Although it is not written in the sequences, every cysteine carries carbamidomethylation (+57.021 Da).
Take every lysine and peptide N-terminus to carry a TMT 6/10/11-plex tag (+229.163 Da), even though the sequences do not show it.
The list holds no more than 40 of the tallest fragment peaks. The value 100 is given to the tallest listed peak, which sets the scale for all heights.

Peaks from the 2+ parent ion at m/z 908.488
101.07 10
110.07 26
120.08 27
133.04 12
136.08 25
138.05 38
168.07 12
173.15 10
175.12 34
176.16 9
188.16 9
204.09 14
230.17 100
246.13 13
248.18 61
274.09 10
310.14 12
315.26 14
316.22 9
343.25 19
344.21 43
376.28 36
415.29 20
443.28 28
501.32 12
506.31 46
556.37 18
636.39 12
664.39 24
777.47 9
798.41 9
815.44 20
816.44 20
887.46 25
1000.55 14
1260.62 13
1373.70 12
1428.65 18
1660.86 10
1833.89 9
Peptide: NVLCGNIPPDLFAR picked at isotope +1 - 70%
Precursor neutral mass: 1814.961 Da (M+1 peak)
Fragment ions: imm F (120.08); imm C(cam) (133.04); y1+ (175.12); whole tag (230.17); PPD internal (310.14); a1+ (316.22); b1+ (344.21); a2+ (415.29); b2+ (443.28); y4+ (506.31); b3+ (556.37); y7-NH3+ (798.41); y7+ (815.44); y7+ 13C (816.44); b6+ (887.46); b7+ (1000.55)

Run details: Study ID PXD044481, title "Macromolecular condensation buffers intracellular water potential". The sample originates from Mus musculus. Experimental condition: material: primary lung fibroblasts; tmt channels: control, hypoosmotic, hyperosmotic, low temperature, high temperature (duplicates) mixed in one run. Cleaved with trypsin. The mass spectrometer used was Q Exactive, with HCD as the fragmentation method.